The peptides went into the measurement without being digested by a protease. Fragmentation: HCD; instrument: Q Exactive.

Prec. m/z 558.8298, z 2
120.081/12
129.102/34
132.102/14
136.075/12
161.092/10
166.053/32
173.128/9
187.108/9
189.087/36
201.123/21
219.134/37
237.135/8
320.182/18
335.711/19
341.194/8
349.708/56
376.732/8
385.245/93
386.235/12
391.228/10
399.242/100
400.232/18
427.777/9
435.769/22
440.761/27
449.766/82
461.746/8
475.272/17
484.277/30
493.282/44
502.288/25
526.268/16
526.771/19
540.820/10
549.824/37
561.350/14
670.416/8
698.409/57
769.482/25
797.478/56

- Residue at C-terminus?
  Residue: leucine or isoleucine (L/I).

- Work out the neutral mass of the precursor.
  1115.645 Da, found by subtracting 1.00728 from the m/z and multiplying the difference by 2.

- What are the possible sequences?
  KRYLHVTSL
Assignment confidence: 0.99
Other candidates: none

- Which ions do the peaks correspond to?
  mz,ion
399.242,b6^2+
449.766,b7^2+
698.409,b5
797.478,b6
349.708,b5^2+
493.282,b8^2+
219.134,y2
549.824,precursor-18^2+
189.087,internal-TS
484.277,b8-18^2+
440.761,b7-18^2+
769.482,a6
201.123,y2-18
320.182,y3
132.102,y1
561.350,b4
136.075,imm. Y
161.092,internal-TS-28
237.135,internal-HV
341.194,b5-17^2+
670.416,a5

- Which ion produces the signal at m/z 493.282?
  The identity of the m/z 493.282 peak is b8^2+: the first 8 residues (KRYLHVTS), charge 2+.

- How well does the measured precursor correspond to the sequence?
  A theoretical m/z of 558.8298 puts the error at -0.1 ppm.